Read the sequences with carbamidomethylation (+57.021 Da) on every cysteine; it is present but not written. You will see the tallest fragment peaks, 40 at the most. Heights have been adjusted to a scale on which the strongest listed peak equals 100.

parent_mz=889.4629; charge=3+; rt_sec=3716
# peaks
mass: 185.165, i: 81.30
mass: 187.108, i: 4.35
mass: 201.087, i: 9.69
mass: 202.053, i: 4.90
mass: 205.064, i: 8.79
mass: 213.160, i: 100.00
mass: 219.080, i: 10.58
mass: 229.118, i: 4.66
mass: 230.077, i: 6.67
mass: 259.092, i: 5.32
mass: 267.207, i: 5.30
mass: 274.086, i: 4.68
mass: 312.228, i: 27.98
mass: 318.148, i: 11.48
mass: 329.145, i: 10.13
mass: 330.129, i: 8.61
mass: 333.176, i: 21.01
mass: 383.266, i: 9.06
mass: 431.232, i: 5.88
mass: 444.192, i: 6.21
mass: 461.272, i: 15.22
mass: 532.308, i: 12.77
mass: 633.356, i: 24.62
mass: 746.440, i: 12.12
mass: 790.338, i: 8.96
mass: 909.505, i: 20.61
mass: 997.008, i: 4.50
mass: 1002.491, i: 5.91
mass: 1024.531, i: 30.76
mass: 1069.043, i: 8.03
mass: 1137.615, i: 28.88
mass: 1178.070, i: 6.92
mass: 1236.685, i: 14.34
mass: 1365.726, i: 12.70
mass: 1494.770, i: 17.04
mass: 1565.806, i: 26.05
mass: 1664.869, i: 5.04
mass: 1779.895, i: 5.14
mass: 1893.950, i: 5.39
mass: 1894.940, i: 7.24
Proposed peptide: VIVAM[Oxidation]GSVNDVAEEVIDYLTAKGEK
Conf.: very high
Modified residues: oxidation on M5
Chemical formula: C116H192N28O41S
Monoisotopic mass: 2665.3520 Da
Error: +5.6 ppm
Intensity explained: 95%
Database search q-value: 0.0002
Protein match: Pyruvate:ferredoxin oxidoreductase (nifJ, C7GD83)
Position in protein: 272-296
Observed mass: 2665.367 Da
Fragment annotation: b2 at 213.160; a2 at 185.165; y9 at 1024.531; y10 at 1137.615; b3 at 312.228; y14 at 1565.806; y6 at 633.356; y3 at 333.176; y8 at 909.505; y13 at 1494.770; y4 at 461.272; y11 at 1236.685; y5 at 532.308; y12 at 1365.726; y7 at 746.440; int VAM[Oxidation] at 318.148; int AM[Oxidation] at 219.080; int VND at 329.145; int AE at 201.087; b4 at 383.266; int M[Oxidation]G at 205.064; int AEE at 330.129; y20++ at 1069.043; y17 iso1 at 1894.940; y22++ at 1178.070; int ND at 230.077; b10 at 1002.491; int IVAM[Oxidation] at 431.232; y17 at 1893.950; int EE at 259.092; y16 at 1779.895; y15 at 1664.869; int EV at 229.118; y18++ at 997.008; int SV at 187.108

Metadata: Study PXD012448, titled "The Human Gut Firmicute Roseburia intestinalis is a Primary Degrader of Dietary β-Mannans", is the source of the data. The sample was taken from Roseburia intestinalis L1-82. Experimental condition: strain: L1-82; genome: PRJNA30005; medium: YCFA with 0.5% acetylated galactoglucomannan; time: mid-exponential phase. The peptides result from digestion with trypsin. The instrument was Q Exactive, and the fragmentation method was HCD.